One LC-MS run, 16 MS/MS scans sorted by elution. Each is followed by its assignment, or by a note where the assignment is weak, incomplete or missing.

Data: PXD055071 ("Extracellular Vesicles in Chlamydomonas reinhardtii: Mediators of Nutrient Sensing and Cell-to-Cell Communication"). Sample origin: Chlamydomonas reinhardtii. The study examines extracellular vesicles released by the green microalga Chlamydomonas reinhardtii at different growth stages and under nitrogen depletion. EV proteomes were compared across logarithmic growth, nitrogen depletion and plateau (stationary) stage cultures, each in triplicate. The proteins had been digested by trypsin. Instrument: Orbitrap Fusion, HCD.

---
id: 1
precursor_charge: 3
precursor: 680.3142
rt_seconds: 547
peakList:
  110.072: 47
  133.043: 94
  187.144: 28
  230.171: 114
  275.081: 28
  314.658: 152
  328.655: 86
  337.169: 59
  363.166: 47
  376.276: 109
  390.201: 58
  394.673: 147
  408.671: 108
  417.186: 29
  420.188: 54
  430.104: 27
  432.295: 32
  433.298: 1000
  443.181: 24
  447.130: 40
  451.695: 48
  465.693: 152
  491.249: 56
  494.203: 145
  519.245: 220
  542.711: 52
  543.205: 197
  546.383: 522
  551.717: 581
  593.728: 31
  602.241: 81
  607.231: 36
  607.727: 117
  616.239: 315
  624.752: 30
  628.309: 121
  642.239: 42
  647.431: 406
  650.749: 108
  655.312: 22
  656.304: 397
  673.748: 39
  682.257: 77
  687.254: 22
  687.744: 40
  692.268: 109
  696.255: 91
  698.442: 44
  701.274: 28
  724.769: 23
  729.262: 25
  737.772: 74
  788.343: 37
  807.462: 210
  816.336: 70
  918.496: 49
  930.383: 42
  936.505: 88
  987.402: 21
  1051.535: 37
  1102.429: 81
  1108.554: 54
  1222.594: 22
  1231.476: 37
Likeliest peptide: (+229.16)-C(+57.02)EHC(+57.02)NGDEC(+57.02)TIGK(+229.16) isolated at M+1 - almost certain
Modified residues: a TMT 6/10/11-plex tag on the N-terminus, carbamidomethylation on C1, carbamidomethylation on C4, carbamidomethylation on C9 and a TMT 6/10/11-plex tag on K13
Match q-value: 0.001
Precursor neutral mass: 2037.921 Da (M+1 peak)
Annotation: 110.072 immonium H | 133.043 immonium C(cam) | 230.171 intact tag | 275.081 internal C(+57.02)N | 328.655 b3++ | 376.276 y1 | 390.201 b1 | 408.671 b4++ | 433.298 y2 | 447.130 internal C(+57.02)NGD | 465.693 b5++ | 491.249 a2 | 494.203 b6++ | 519.245 b2 | 542.711 b7-H2O++ | 543.205 b7-NH3++ | 546.383 y3 | 551.717 b7++ | 607.231 b8-H2O++ | 607.727 b8-NH3++ | 616.239 b8++ | 628.309 a3 | 647.431 y4 | 656.304 b3 | 687.254 b9-H2O++ | 687.744 b9-NH3++ | 696.255 b9++ | 737.772 b10-H2O++ | 788.343 a4 | 807.462 y5 | 816.336 b4 | 918.496 y6-H2O | 930.383 b5 | 936.505 y6 | 987.402 b6 | 1051.535 y7 | 1102.429 b7 | 1108.554 y8 | 1222.594 y9 | 1231.476 b8

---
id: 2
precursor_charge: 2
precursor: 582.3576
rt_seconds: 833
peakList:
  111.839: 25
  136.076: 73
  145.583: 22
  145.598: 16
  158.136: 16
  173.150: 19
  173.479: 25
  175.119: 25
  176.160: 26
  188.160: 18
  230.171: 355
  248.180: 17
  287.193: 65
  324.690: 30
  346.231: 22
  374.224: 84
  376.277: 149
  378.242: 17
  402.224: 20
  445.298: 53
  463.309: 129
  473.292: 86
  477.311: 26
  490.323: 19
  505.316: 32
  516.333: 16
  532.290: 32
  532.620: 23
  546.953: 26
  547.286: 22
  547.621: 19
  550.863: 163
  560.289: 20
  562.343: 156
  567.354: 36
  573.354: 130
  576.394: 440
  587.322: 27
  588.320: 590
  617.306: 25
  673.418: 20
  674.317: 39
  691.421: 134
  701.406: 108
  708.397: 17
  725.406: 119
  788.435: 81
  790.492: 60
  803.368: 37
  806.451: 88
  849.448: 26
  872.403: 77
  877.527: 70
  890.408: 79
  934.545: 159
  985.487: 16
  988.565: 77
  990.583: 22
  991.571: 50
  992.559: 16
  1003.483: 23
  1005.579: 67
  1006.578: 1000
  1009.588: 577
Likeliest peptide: (+229.16)-GSVDLSK(+229.16) - almost certain
Modified residues: a TMT 6/10/11-plex tag on the N-terminus and a TMT 6/10/11-plex tag on K7
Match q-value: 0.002
Precursor neutral mass: 1162.701 Da
Annotation: 230.171 intact tag | 287.193 b1 | 346.231 a2 | 374.224 b2 | 376.277 y1 | 445.298 a3 | 463.309 y2 | 473.292 b3 | 573.354 precursor-H2O++ | 576.394 y3 | 588.320 b4 | 691.421 y4 | 701.406 b5 | 788.435 b6 | 790.492 y5 | 877.527 y6

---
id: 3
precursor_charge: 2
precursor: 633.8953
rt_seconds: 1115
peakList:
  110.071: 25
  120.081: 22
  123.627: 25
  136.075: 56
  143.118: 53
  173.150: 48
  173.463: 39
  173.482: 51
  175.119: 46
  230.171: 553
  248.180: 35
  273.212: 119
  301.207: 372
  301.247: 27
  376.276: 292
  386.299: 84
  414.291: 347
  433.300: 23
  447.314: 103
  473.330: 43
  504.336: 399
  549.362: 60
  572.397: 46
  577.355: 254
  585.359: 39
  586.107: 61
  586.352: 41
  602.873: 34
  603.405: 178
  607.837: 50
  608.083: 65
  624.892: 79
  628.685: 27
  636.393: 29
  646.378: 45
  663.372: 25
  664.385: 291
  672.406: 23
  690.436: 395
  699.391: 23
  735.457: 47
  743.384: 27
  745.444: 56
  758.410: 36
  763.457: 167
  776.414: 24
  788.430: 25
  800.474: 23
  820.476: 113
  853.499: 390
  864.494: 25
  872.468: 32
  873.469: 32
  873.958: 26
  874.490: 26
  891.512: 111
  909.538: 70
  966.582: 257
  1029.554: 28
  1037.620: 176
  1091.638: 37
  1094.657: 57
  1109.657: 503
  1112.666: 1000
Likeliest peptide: (+229.16)-ALYSVGAK(+229.16) - almost certain
Modified residues: a TMT 6/10/11-plex tag on the N-terminus and a TMT 6/10/11-plex tag on K8
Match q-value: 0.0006
Precursor neutral mass: 1265.776 Da
Annotation: 136.075 immonium Y | 230.171 intact tag | 273.212 a1 | 301.207 b1 | 376.276 y1 | 386.299 a2 | 414.291 b2 | 447.314 y2 | 504.336 y3 | 549.362 a3 | 577.355 b3 | 603.405 y4 | 624.892 precursor-H2O++ | 636.393 a4 | 646.378 b4-H2O | 664.385 b4 | 690.436 y5 | 735.457 a5 | 745.444 b5-H2O | 763.457 b5 | 820.476 b6 | 853.499 y6 | 891.512 b7 | 966.582 y7

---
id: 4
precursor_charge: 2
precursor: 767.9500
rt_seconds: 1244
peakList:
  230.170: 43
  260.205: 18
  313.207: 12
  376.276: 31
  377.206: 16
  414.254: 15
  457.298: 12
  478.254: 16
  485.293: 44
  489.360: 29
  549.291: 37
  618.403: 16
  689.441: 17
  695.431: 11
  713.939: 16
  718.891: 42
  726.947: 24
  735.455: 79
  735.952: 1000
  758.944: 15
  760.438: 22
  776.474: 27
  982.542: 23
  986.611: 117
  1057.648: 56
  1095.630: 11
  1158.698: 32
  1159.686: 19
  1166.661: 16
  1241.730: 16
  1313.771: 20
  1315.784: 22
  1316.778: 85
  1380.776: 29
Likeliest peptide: (+229.16)-M(+15.99)TAPLSAELK(+229.16) - almost certain
Modified residues: a TMT 6/10/11-plex tag on the N-terminus, oxidation on M1 and a TMT 6/10/11-plex tag on K10
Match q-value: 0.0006
Precursor neutral mass: 1533.885 Da
Annotation: 230.170 intact tag | 376.276 y1 | 377.206 b1 | 414.254 b2-CH4SO | 478.254 b2 | 485.293 y7-NH3++ | 489.360 y2 | 549.291 b3 | 618.403 y3 | 689.441 y4 | 695.431 b5-CH4SO | 735.952 precursor-CH4SO++ | 758.944 precursor-H2O++ | 776.474 y5 | 982.542 b8-CH4SO | 986.611 y7 | 1057.648 y8 | 1095.630 b9-CH4SO | 1158.698 y9

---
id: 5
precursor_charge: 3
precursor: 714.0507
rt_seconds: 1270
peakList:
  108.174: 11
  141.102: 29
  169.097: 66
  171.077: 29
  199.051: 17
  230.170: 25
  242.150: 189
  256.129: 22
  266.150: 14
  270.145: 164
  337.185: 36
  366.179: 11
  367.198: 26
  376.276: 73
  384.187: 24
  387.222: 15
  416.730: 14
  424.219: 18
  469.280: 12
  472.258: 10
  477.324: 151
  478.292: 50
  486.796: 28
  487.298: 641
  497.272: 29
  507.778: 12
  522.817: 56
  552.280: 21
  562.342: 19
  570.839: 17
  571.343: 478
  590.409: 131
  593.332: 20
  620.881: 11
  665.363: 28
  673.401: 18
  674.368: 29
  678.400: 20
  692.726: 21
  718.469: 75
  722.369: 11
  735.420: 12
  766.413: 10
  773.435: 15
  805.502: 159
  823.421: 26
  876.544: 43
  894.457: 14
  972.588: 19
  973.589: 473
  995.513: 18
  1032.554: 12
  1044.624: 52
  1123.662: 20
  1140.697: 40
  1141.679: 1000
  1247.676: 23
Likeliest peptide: (+229.16)-TSGGAAVSTALTATEC(+57.02)GK(+229.16) - highly likely
Modified residues: a TMT 6/10/11-plex tag on the N-terminus, carbamidomethylation on C16 and a TMT 6/10/11-plex tag on K18
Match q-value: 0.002
Precursor neutral mass: 2139.130 Da
Annotation: 230.170 intact tag | 376.276 y1 | 593.332 y3 | 674.368 b6 | 722.369 y4 | 773.435 b7 | 823.421 y5 | 894.457 y6 | 995.513 y7 | 1032.554 b10

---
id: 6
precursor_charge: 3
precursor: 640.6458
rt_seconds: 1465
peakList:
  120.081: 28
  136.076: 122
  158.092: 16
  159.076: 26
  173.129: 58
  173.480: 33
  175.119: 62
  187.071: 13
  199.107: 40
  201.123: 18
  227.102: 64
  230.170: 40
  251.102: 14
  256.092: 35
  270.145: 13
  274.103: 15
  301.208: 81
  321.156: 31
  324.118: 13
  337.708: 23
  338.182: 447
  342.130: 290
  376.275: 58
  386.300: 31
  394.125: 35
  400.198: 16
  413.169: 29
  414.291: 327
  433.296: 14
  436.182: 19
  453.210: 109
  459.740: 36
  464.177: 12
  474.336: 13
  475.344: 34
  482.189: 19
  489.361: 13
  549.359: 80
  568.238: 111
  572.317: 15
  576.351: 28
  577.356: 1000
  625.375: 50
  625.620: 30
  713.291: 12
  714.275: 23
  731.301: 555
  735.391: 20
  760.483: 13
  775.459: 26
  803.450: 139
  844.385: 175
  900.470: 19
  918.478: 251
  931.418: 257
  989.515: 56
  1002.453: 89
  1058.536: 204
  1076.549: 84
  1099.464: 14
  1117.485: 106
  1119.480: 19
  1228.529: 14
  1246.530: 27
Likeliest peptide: (+229.16)-ALYPEDASIYDN(+0.98)YR - almost certain
Modified residues: a TMT 6/10/11-plex tag on the N-terminus and deamidation on N12
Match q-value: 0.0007
Precursor neutral mass: 1918.916 Da
Annotation: 136.076 immonium Y | 158.092 y1-NH3 | 159.076 internal AS | 173.129 internal SI-CO | 175.119 y1 | 187.071 internal DA | 199.107 internal PE-CO | 201.123 internal SI | 227.102 internal PE | 230.170 intact tag | 256.092 internal DAS-H2O | 274.103 internal DAS | 301.208 b1 | 321.156 y2-NH3 | 324.118 internal PED-H2O | 338.182 y2 | 342.130 internal PED | 386.300 a2 | 394.125 internal YDN(+0.98) | 413.169 internal PEDA | 414.291 b2 | 436.182 y3-NH3 | 453.210 y3 | 549.359 a3 | 568.238 y4 | 577.356 b3 | 713.291 y5-H2O | 714.275 y5-NH3 | 731.301 y5 | 775.459 a5 | 803.450 b5 | 844.385 y6 | 900.470 b6-H2O | 918.478 b6 | 931.418 y7 | 989.515 b7 | 1002.453 y8 | 1058.536 b8-H2O | 1076.549 b8 | 1099.464 y9-H2O | 1117.485 y9 | 1246.530 y10

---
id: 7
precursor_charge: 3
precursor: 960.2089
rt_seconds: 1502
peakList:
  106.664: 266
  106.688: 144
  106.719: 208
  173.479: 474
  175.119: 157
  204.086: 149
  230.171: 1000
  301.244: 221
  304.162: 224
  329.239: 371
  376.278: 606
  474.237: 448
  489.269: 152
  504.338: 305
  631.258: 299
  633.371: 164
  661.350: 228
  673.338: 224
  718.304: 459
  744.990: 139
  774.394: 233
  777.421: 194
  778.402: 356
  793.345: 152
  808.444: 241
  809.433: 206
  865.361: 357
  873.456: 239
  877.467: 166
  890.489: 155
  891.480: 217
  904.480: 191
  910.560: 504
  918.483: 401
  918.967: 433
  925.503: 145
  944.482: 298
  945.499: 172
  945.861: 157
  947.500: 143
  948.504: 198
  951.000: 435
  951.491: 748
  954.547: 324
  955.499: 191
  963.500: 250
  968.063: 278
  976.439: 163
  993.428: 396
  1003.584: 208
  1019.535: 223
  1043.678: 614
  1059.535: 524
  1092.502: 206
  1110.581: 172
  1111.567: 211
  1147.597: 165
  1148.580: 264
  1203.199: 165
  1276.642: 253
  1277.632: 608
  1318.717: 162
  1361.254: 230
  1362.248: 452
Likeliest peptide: (+229.16)-EDAQTVAN(+0.98)NFASK(+229.16)PLATATIK(+229.16) - more likely than not
Precursor neutral mass: 2877.605 Da
Annotation: 230.171 intact tag | 376.278 y1 | 474.237 b2 | 673.338 b4 | 774.394 b5 | 873.456 b6 | 910.560 y13++ | 918.483 b13++ | 944.482 b7 | 954.547 precursor-NH3+++ | 968.063 y14++ | 1003.584 y15++ | 1043.678 y8 | 1059.535 b8 | 1203.199 y19++

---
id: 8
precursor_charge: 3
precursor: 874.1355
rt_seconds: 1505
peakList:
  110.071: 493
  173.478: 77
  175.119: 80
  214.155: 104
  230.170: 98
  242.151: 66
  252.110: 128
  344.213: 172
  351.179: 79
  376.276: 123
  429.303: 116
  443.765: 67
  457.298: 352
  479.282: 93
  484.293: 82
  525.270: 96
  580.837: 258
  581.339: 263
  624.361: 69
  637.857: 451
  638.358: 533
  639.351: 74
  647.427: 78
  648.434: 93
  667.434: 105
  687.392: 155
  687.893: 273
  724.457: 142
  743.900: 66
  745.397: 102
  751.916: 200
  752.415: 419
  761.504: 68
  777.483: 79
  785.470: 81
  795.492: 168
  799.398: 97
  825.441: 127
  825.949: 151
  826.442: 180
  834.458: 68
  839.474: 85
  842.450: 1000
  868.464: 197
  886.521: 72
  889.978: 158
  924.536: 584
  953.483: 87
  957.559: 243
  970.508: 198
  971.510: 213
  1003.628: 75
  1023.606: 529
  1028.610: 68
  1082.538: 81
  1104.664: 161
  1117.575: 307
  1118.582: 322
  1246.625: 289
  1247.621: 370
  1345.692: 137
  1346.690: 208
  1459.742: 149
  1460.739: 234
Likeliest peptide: (+229.16)-NIPLGAEVHNVEFQPGSGGQLAR isolated at M+1 - almost certain
Modified residues: a TMT 6/10/11-plex tag on the N-terminus
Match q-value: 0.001
Precursor neutral mass: 2619.385 Da (M+1 peak)
Annotation: 110.071 immonium H | 175.119 y1 | 214.155 internal QL-CO | 230.170 intact tag | 242.151 internal QL | 252.110 internal HN | 344.213 b1 | 351.179 internal VHN | 429.303 a2 | 457.298 b2 | 580.837 b9++ | 581.339 b9++ iso1 | 637.857 b10++ | 638.358 b10++ iso1 | 667.434 b4 | 687.392 b11++ | 687.893 b11++ iso1 | 724.457 b5 | 745.397 y8 | 751.916 b12++ | 752.415 b12++ iso1 | 777.483 b6-H2O | 795.492 b6 | 825.441 b13++ | 825.949 b13++ iso1 | 842.450 y9 | 924.536 b7 | 953.483 y10-NH3 | 970.508 y10 | 971.510 y10 iso1 | 1023.606 b8 | 1117.575 y11 | 1118.582 y11 iso1 | 1246.625 y12 | 1247.621 y12 iso1 | 1345.692 y13 | 1346.690 y13 iso1 | 1459.742 y14 | 1460.739 y14 iso1

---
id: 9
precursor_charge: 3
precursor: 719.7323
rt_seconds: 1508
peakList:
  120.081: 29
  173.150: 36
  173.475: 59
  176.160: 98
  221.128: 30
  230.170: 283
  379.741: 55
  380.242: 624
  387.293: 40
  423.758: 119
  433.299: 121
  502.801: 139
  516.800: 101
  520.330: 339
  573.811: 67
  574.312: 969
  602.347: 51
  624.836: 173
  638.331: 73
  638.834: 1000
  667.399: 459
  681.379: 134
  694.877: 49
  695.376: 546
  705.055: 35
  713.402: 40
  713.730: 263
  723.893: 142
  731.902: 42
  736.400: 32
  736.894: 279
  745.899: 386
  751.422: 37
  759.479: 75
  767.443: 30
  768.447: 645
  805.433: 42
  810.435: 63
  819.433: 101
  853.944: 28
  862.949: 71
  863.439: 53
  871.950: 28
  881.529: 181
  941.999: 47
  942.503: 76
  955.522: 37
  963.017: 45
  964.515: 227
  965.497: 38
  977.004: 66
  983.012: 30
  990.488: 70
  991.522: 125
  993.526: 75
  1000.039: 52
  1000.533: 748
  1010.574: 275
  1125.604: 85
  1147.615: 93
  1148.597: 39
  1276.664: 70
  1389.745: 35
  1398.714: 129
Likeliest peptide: no confident match
Precursor neutral mass: 2156.175 Da

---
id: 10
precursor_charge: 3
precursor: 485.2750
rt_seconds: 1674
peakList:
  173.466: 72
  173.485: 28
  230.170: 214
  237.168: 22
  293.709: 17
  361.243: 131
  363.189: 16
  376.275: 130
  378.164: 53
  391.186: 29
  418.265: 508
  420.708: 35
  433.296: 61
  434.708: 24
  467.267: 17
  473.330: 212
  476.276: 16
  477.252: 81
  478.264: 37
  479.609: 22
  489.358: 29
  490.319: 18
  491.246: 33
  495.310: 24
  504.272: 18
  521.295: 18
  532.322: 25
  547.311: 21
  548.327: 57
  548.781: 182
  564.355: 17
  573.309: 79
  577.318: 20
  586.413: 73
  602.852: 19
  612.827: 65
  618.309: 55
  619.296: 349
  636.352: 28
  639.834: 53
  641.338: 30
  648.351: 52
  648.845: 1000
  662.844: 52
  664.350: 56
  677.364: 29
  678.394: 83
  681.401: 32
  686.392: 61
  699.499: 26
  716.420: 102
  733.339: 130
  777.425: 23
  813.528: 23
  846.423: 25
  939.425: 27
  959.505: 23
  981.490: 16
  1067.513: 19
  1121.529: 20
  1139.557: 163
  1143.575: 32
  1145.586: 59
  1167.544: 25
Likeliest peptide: unknown
Precursor neutral mass: 1452.803 Da

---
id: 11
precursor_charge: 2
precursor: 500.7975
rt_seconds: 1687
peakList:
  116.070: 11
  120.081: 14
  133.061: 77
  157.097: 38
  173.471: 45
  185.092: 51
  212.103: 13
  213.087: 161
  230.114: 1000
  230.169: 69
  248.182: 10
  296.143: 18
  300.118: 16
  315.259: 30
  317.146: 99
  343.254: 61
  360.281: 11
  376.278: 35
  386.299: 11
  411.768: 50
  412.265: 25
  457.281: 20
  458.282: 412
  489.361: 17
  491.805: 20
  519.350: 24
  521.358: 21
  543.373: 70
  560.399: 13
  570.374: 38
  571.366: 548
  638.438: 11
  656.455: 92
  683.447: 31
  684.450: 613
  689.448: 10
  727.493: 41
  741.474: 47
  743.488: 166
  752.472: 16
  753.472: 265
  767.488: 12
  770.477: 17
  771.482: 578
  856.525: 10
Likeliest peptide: (+229.16)-LDLLSPN - almost certain
Modified residues: a TMT 6/10/11-plex tag on the N-terminus
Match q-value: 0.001
Precursor neutral mass: 999.580 Da
Annotation: 133.061 y1 | 157.097 internal SP-CO | 185.092 internal SP | 212.103 y2-H2O | 213.087 y2-NH3 | 230.114 y2 | 230.169 intact tag | 300.118 y3-NH3 | 315.259 a1 | 317.146 y3 | 343.254 b1 | 458.282 b2 | 543.373 a3 | 571.366 b3 | 656.455 a4 | 684.450 b4 | 743.488 a5 | 753.472 b5-H2O | 771.482 b5

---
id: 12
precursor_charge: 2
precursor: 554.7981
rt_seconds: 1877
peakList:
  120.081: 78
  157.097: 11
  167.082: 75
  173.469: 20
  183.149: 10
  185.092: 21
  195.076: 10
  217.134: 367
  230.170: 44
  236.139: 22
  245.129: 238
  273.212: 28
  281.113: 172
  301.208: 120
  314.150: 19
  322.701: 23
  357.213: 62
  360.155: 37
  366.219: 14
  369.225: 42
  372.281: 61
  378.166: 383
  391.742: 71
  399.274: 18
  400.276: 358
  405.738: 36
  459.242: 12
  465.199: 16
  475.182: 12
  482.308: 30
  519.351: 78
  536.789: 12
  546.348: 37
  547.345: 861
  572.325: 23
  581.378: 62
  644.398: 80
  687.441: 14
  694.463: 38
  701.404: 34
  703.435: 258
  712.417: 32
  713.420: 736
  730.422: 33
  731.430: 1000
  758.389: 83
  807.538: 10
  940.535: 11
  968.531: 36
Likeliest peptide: (+229.16)-AVFPSPFD - almost certain
Modified residues: a TMT 6/10/11-plex tag on the N-terminus
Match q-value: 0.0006
Precursor neutral mass: 1107.582 Da
Annotation: 120.081 immonium F | 157.097 internal PS-CO | 167.082 internal PS-H2O | 185.092 internal PS | 217.134 internal FP-CO | 230.170 intact tag | 245.129 internal FP | 273.212 a1 | 281.113 y2 | 301.208 b1 | 360.155 y3-H2O | 372.281 a2 | 378.166 y3 | 400.276 b2 | 465.199 y4 | 519.351 a3 | 547.345 b3 | 644.398 b4 | 703.435 a5 | 713.420 b5-H2O | 731.430 b5

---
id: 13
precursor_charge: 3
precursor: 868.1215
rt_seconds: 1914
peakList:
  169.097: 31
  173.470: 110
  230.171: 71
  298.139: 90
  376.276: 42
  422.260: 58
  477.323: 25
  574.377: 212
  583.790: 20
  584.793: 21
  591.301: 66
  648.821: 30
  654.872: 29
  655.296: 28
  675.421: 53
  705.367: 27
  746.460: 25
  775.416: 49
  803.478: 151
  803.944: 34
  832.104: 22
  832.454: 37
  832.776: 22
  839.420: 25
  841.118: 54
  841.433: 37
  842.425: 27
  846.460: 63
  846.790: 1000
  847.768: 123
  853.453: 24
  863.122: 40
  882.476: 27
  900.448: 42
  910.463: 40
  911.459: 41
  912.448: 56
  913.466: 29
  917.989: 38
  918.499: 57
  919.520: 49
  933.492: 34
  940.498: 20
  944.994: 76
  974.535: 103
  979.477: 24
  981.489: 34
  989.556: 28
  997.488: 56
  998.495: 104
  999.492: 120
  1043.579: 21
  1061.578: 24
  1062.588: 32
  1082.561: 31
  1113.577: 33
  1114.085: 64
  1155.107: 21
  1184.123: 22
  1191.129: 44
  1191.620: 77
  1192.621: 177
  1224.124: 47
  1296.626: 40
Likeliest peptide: (+229.16)-M(+15.99)YDLAASPAEILAADGATPTK(+229.16) with a sodium ion in place of a proton (+21.982 Da); the site is not settled - highly likely
Precursor neutral mass: 2601.343 Da
Annotation: 230.171 intact tag | 298.139 internal PAE | 376.276 y1 | 477.323 y2 | 574.377 y3 | 591.301 b3-CH4SO | 654.872 y11++ | 655.296 b3 | 675.421 y4 | 746.460 y5 | 775.416 b5-CH4SO | 803.478 y6 | 839.420 b5 | 846.460 b6-CH4SO | 846.790 precursor-CH4SO+++ | 882.476 y16++ | 910.463 b6 | 911.459 b6 iso1 | 917.989 y17++ | 918.499 y17++ iso1 | 933.492 b7-CH4SO | 940.498 y7 | 974.535 y18++ | 979.477 b7-H2O | 997.488 b7 | 1082.561 y9 | 1113.577 y20++ | 1114.085 y20++ iso1

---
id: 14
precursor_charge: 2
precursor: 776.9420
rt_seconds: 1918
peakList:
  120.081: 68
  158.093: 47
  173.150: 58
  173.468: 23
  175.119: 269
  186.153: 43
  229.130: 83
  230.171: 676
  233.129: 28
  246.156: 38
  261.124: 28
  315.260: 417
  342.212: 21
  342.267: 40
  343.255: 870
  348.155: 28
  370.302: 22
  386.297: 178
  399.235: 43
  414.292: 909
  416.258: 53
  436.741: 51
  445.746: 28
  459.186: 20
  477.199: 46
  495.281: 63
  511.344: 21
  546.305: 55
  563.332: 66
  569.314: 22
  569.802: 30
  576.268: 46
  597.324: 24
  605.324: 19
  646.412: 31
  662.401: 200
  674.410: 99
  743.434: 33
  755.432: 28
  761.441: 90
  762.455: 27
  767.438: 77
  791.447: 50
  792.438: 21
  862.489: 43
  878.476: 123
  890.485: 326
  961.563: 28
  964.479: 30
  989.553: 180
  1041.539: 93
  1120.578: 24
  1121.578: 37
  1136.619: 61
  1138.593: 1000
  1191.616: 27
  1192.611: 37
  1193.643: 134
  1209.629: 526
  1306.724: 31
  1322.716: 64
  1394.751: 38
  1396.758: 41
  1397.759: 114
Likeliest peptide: (+229.16)-LAPYSEVFGLAR isolated at M+1 - almost certain
Modified residues: a TMT 6/10/11-plex tag on the N-terminus
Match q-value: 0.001
Precursor neutral mass: 1551.869 Da (M+1 peak)
Annotation: 120.081 immonium F | 158.093 y1-NH3 | 175.119 y1 | 229.130 y2-NH3 | 230.171 intact tag | 233.129 internal PY-CO | 246.156 y2 | 261.124 internal PY | 315.260 a1 | 342.212 y3-NH3 | 343.255 b1 | 348.155 internal PYS | 386.297 a2 | 399.235 y4-NH3 | 414.292 b2 | 416.258 y4 | 477.199 internal PYSE | 511.344 b3 | 546.305 y5-NH3 | 563.332 y5 | 569.802 y10++ | 576.268 internal PYSEV | 605.324 y11++ | 646.412 a4 | 662.401 y6 | 674.410 b4 | 743.434 b5-H2O | 761.441 b5 | 767.438 precursor-H2O++ | 791.447 y7 | 862.489 a6 | 878.476 y8 | 890.485 b6 | 961.563 a7 | 989.553 b7 | 1041.539 y9 | 1120.578 y10-H2O | 1121.578 y10-H2O iso1 | 1136.619 b8 | 1138.593 y10 | 1191.616 y11-H2O | 1192.611 y11-NH3 | 1193.643 b9 | 1209.629 y11 | 1306.724 b10

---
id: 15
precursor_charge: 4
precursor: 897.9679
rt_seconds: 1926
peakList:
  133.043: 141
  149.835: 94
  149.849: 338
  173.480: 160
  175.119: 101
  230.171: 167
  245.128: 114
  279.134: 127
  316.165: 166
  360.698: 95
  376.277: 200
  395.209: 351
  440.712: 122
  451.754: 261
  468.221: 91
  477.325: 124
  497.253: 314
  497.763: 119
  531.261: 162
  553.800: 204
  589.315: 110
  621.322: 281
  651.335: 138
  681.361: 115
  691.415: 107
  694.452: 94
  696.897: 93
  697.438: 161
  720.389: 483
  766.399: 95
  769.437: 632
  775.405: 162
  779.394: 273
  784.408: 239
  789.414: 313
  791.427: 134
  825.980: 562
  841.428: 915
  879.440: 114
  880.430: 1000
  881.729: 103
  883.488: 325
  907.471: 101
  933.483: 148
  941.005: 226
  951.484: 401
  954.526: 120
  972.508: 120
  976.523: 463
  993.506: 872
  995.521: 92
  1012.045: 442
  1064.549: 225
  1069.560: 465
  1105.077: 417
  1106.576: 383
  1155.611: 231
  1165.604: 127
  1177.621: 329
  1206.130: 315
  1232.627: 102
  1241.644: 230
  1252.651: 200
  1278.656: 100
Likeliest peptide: (+229.16)-YGGNVC(+57.02)LLATTADAADDLPEK(+229.16)LPAAAGGGAGGR isolated at M+1 - almost certain
Modified residues: a TMT 6/10/11-plex tag on the N-terminus, carbamidomethylation on C6 and a TMT 6/10/11-plex tag on K21
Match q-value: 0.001
Precursor neutral mass: 3587.842 Da (M+1 peak)
Annotation: 133.043 immonium C(cam) | 175.119 y1 | 230.171 intact tag | 531.261 y7 | 621.322 b4 | 720.389 b5 | 769.437 y15++ | 825.980 y16++ | 841.428 y11 | 880.430 b6 | 883.488 y17++ | 941.005 y18++ | 954.526 y12 | 976.523 y19++ | 993.506 b7 | 1012.045 y20++ | 1069.560 y21++ | 1105.077 y22++ | 1106.576 b8 | 1155.611 y23++ | 1177.621 b9 | 1206.130 y24++ | 1232.627 y25-H2O++ | 1241.644 y25++ | 1278.656 b10

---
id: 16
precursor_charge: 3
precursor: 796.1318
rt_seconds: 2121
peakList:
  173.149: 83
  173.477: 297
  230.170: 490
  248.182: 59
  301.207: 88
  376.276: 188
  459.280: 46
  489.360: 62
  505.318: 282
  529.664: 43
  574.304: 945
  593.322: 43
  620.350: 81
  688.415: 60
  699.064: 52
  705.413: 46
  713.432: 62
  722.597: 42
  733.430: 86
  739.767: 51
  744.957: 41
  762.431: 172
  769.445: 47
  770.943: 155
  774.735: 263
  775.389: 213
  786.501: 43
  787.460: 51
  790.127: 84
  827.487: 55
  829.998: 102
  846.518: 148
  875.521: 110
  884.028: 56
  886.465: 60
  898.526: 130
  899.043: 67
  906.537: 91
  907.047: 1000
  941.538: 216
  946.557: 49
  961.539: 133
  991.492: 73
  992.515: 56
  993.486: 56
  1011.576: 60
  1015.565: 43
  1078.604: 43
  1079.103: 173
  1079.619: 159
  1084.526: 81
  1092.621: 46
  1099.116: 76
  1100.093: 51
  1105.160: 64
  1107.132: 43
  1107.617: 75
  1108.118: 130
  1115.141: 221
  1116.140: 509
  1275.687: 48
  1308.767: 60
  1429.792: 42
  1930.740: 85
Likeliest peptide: (+229.16)-AASDPGGLLK(+229.16)D(+57.02)LLDEK(+229.16) - more likely than not
Precursor neutral mass: 2385.374 Da
Annotation: 230.170 intact tag | 301.207 b1 | 376.276 y1 | 459.280 b3 | 505.318 y2 | 574.304 b4 | 620.350 y3 | 688.415 y7++ | 733.430 y4 | 744.957 y8++ | 762.431 b11-NH3++ | 770.943 b11++ | 790.127 precursor-H2O+++ | 827.487 b12++ | 846.518 y5 | 875.521 b13-NH3++ | 884.028 b13++ | 898.526 y12-NH3++ | 907.047 y12++ | 941.538 b14++ | 1011.576 b9